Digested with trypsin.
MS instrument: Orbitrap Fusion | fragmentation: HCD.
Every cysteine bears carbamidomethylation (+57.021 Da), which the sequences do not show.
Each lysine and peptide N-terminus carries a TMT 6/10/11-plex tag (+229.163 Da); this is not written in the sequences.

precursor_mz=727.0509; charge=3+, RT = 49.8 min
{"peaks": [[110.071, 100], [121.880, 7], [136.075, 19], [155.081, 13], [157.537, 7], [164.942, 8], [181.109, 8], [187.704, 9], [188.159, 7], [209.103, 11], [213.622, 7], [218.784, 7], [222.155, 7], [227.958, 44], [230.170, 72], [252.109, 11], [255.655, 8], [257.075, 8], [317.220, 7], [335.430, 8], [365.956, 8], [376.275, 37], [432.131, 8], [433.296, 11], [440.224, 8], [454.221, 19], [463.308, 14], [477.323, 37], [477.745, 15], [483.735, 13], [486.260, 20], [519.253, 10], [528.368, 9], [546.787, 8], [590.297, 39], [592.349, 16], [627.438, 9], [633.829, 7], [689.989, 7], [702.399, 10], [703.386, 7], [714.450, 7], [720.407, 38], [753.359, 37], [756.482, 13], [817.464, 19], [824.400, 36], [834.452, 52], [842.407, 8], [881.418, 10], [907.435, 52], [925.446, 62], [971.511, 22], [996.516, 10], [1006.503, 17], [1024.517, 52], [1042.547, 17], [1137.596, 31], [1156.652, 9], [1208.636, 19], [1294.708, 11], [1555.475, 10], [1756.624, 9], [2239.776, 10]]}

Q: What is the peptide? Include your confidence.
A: TSGN[+0.9840]YATVIAHNQDTK - 95%

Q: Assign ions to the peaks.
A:
mz,ion
110.071,immonium H
136.075,immonium Y
181.109,int. AH-CO
209.103,int. AH
230.170,intact tag
252.109,int. HN
376.275,y1
477.323,y2
477.745,y6-NH3++
486.260,y6++
590.297,b4
592.349,y3
702.399,y4-H2O
703.386,y4-NH3
720.407,y4
753.359,b5
824.400,b6
834.452,y5
907.435,b7-H2O
925.446,b7
971.511,y6
996.516,a8
1006.503,b8-H2O
1024.517,b8
1042.547,y7
1137.596,b9
1208.636,b10

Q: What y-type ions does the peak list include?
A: y1, y2, y3, y4, y5, y6 and y7.

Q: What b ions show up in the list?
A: b4, b5, b6, b7, b8, b9 and b10.

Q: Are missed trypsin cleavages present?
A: No missed cleavages.

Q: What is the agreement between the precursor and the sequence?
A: By calculation the m/z is 727.0514, which means an error of -0.6 ppm.